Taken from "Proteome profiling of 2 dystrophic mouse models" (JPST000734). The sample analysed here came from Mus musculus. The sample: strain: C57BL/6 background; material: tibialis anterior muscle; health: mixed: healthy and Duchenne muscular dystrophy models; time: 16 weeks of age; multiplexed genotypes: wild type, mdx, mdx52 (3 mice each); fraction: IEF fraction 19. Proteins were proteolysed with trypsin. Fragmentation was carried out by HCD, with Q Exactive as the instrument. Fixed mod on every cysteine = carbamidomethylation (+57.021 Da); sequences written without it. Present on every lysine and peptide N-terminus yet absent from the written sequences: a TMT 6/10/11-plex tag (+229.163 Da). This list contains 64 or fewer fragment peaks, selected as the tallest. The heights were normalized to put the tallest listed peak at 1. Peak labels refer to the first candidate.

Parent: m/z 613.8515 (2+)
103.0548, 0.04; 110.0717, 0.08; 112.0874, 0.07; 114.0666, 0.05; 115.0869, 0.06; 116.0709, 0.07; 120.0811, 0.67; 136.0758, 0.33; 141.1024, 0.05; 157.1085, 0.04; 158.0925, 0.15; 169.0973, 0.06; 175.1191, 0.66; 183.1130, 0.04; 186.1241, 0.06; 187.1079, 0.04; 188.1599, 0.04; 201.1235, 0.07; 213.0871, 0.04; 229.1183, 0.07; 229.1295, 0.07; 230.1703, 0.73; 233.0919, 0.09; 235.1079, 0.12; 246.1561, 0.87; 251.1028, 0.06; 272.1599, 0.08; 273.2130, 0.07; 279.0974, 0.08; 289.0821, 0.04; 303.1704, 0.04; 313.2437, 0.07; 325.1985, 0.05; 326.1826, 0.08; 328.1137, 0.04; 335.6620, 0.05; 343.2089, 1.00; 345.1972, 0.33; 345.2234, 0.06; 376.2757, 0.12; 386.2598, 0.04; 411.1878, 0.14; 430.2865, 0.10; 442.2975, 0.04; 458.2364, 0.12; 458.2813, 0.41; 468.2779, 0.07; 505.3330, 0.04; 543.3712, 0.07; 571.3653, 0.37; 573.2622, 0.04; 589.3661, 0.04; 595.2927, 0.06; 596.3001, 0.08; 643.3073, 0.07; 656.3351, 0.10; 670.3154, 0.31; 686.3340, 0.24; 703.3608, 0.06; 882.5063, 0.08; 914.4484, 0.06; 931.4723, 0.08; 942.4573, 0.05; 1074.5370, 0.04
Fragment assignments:
175.1191,y1 +R
246.1561,y2 +A
656.3351,y6
882.5063,y8 +LL
345.1972,b1 +D
458.2813,b2 +L
571.3653,b3 +L
157.1085,y1-H2O
158.0925,y1-NH3
229.1295,y2-NH3
430.2865,a2
543.3712,a3
411.1878,int PPTD
112.0874,R-NH3 immonium
230.1703,whole tag
Peptide: DLLPPTDAR (high, 98%)
Modifications: only the fixed ones; Chemical formula: C51[13C]4H92N13[15N]O17; Monoisotopic mass: 1225.6869 Da; Precursor mass error: +1.2 ppm; Intensity explained: 44%; Cleavages seen: 5 of 8; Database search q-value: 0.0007; Protein's organism: Mus musculus; Residues whose order the peaks leave open: P4-D7